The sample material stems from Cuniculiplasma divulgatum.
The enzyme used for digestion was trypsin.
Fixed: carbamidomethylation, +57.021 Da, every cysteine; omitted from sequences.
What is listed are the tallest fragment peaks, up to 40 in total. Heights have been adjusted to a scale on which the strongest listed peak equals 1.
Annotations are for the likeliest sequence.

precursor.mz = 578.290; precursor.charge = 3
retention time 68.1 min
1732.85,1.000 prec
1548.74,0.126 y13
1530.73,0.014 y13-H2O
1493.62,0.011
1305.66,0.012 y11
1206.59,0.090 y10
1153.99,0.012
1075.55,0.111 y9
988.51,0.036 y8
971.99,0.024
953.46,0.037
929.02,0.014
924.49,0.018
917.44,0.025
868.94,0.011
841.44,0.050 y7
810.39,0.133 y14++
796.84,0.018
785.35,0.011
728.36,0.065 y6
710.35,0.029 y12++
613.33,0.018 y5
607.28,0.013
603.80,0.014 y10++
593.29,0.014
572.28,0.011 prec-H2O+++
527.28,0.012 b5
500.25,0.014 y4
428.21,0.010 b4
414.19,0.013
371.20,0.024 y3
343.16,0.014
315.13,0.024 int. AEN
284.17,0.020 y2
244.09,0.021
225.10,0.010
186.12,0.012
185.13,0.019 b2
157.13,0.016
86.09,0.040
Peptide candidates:
  IAENVMSFLDLESHK - very high, 99%
Mods: none
Molecular formula: C76H121N19O25S
Taxon: Cuniculiplasma divulgatum
Neutral mass: 1731.848 Da
Order taken from the database: H14-K15